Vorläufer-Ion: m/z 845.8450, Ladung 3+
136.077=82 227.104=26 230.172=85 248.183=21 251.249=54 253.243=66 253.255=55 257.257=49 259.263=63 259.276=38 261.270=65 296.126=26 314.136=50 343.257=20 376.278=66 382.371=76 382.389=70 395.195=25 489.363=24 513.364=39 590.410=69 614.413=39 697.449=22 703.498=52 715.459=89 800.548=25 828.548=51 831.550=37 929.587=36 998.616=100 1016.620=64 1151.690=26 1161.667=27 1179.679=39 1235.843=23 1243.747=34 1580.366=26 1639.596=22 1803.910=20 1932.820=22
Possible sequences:
1. [TMT6plex]-IGITTLTSYIPESVQITLK[TMT6plex] | 0.99
Molecular formula: C111[13C]8H201N23[15N]2O34 | Calculated monoisotopic mass: 2534.4977 Da | Matched intensity: 62% | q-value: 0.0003 | Observed mass: 2534.513 Da | Order not shown by the fragments: G2-I3, P11-V14
Assignments: 376.28: y(1) | 489.36: y(2) | 590.41: y(3) | 703.50: y(4) | 831.55: y(5) | 1243.75: y(9) | 343.26: b(1) | 513.36: b(3) | 614.41: b(4) | 715.46: b(5) | 828.55: b(6) | 929.59: b(7) | 1016.62: b(8) | 1179.68: b(9) | 697.45: b(5)-H2O | 998.62: b(8)-H2O | 1161.67: b(9)-H2O | 800.55: a(6) | 1151.69: a(9) | 227.10: int. PE | 296.13: int. PES-H2O | 314.14: int. PES | 136.08: immonium Y | 230.17: cleaved tag

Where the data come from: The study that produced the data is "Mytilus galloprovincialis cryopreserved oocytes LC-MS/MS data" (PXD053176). The sample derives from Mytilus galloprovincialis. Protease used: trypsin. Instrument for these spectra: LTQ Orbitrap Elite.